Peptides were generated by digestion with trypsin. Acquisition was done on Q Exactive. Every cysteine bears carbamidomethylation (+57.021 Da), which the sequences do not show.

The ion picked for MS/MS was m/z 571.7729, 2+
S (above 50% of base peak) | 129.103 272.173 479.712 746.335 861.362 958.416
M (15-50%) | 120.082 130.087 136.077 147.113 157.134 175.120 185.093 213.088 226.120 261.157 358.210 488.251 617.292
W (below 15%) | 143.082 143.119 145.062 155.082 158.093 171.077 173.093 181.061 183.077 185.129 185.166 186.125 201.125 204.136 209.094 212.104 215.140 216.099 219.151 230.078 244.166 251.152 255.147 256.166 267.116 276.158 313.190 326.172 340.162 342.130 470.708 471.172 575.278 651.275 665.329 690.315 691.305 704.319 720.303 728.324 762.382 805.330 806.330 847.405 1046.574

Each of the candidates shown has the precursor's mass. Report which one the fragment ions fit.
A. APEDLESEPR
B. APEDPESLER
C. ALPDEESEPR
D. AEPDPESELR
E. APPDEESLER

C

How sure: confident, 99%
Peak annotations: 157.134 a2, 158.093 y1-NH3, 175.120 y1, 185.093 int. PD-CO, 185.129 b2, 213.088 int. PD, 255.147 y2-NH3, 272.173 y2, 326.172 int. LPD, 342.130 int. PDE, 470.708 y8-H2O++, 471.172 int. PDEE, 479.712 y8++, 488.251 y4, 617.292 y5, 728.324 y6-H2O, 746.335 y6, 861.362 y7, 958.416 y8